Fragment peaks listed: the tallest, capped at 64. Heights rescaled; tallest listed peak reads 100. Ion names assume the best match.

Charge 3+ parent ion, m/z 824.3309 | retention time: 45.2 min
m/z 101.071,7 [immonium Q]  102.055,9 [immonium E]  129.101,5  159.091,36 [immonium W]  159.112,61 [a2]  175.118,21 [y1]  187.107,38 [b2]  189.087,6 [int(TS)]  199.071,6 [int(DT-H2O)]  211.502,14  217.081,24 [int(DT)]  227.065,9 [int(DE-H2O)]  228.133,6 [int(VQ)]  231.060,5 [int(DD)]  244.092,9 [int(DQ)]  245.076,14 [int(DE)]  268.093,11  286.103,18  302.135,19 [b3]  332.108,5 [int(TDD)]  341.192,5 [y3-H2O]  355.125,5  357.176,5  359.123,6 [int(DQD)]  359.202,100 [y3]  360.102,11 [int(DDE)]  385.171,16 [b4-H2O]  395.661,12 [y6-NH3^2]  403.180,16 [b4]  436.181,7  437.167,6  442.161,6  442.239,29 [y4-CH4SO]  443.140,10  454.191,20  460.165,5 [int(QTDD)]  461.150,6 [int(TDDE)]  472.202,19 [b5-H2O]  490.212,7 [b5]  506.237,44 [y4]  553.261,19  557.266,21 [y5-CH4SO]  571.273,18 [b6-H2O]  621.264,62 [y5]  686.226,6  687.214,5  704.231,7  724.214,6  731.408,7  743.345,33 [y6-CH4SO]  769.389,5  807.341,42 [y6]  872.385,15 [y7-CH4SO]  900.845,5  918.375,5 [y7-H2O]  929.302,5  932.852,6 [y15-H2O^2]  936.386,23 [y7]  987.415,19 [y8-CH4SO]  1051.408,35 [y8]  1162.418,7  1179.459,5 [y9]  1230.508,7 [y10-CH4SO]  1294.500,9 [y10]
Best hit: SVDTSVQTDDEDQDEWDM[+15.9949]PSR
P(correct): 99%
Mods: oxidation on M18 | Formula: C98H147N27O46S | Mass error: -0.2 ppm | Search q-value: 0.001 | Observed mass: 2469.971 Da | Order taken from the database: S1-V2, V6-E11, P19-S20

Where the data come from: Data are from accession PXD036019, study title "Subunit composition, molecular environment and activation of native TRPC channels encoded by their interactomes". The study's record names Mus musculus and Rattus norvegicus. Conditions of this sample: material: brain plasma membrane-enriched fraction; genotype: TRPC1 knockout; treatment: affinity purification with anti-TRPC1 antibodies (1A+1B); extract: solubilised in ComplexioLyte CL-91. Proteins were cut into peptides with trypsin.